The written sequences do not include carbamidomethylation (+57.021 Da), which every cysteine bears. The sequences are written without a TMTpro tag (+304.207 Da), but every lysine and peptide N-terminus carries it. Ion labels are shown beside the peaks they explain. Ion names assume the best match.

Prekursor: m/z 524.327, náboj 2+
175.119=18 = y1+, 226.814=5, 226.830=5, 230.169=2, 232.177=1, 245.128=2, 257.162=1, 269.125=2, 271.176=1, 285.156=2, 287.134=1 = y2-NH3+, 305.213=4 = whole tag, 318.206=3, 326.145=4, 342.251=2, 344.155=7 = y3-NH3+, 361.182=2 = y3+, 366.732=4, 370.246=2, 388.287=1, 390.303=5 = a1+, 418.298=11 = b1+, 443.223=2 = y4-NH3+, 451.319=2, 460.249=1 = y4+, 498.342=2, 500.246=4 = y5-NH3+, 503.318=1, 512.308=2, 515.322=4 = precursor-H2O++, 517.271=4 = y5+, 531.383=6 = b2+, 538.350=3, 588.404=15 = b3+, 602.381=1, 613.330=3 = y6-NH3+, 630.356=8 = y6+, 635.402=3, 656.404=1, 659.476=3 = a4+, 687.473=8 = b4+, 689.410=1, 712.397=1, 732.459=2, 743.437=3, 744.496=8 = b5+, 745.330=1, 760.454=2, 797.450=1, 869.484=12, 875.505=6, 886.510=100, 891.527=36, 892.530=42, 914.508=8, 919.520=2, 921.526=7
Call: LIGVGER, probability 0.99
Formula: C40[13C]7H83N11[15N]2O13; Monoisotopic mass: 1046.6409 Da; Intensity explained: 29%; Backbone bonds with an ion: 6 of 6; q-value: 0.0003; Protein match: Signal recognition particle receptor FtsY (ftsY, Q6MNR5); Measured neutral mass: 1046.639 Da

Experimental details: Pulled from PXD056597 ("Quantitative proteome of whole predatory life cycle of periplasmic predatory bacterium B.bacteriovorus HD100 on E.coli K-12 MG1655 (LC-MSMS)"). The sample analysed here came from Bdellovibrio bacteriovorus HD100. Sample details: strain: HD100 and K-12 MG1655; material: cell pellet; genotype: wild type; medium: Ca/HEPES buffer. Protein cleavage by trypsin. Acquired on Orbitrap Fusion Lumos.